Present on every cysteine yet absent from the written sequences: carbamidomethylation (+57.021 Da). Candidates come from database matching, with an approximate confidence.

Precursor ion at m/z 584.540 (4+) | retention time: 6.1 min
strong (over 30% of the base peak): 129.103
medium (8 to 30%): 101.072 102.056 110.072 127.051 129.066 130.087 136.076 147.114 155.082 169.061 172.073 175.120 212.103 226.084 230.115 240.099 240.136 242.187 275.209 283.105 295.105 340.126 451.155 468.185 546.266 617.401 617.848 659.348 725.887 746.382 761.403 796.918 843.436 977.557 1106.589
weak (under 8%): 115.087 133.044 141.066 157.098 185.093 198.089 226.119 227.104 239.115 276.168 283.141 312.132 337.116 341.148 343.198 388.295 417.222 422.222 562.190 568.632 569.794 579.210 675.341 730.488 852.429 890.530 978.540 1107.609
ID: EGGNQQQAASEKESCITQLKK via the M+1 peak
Estimated probability: 90%
Calculated monoisotopic mass: 2333.1281 Da
Explained intensity: 52%
Bonds covered: 12 of 20
Protein: Golgin subfamily A member 4 (GOLGA4, Q13439)
Protein positions: 1326-1346
Species: Homo sapiens
Interpreted peaks: 101.072 imm(Q), 102.056 a1, 129.103 y1-H2O, 130.087 y1-NH3, 133.044 imm(C(cam)), 147.114 y1, 169.061 b2-H2O, 212.103 AAS-H2O internal, 226.084 b3-H2O, 230.115 AAS internal, 275.209 y2, 340.126 b4-H2O, 343.198 ITQ internal, 388.295 y3, 468.185 b5-H2O, 617.401 y5, 617.848 y10^2+, 725.887 y12^2+, 730.488 y6, 761.403 y13^2+, 796.918 y14^2+, 852.429 y15-NH3^2+, 890.530 y7, 977.557 y8, 1106.589 y9

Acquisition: Organism of origin: Homo sapiens. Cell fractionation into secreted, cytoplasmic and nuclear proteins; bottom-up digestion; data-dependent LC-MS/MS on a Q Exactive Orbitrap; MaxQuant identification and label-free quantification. Conditions of this sample: strain: primary human umbilical vein endothelial cells (HUVEC); material: cells; extract: nuclear protein fraction; treatment: untreated control; method: Q Exactive, data-dependent label-free. Peptides were generated by digestion with trypsin. Tandem mass spectra were obtained by HCD.